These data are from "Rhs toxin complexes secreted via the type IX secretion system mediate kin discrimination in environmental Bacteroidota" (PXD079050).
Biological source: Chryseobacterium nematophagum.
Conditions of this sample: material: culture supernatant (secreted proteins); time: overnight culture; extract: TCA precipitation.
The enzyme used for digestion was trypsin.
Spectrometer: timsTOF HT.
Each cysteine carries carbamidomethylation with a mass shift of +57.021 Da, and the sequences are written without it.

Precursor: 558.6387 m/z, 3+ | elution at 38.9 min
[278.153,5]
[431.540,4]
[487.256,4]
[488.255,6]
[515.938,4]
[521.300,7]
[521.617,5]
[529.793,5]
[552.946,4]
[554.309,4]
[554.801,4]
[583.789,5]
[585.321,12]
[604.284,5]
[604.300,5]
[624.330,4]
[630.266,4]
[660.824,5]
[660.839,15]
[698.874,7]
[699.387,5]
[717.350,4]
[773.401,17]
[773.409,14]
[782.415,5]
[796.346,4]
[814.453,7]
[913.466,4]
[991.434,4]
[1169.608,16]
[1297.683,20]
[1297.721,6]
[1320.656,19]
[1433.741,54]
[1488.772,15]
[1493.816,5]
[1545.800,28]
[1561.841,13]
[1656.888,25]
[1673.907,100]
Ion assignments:
278.15 y2 +MK
1488.77 y14
1545.80 y15 +G
773.41 y15++
515.94 y15+++
1169.61 b12
585.32 b12++
1297.68 b13 +Q
698.87 b14++ +V
488.26 y4-NH3
First choice: KGGSGAVRDVIEQVMK
Conf.: 0.90
Elemental formula: C70H124N22O23S; Mass error: +0.7 ppm; Intensity explained: 26%; Bond coverage: 5 of 15; Order taken from the database: G3-E12, M15-K16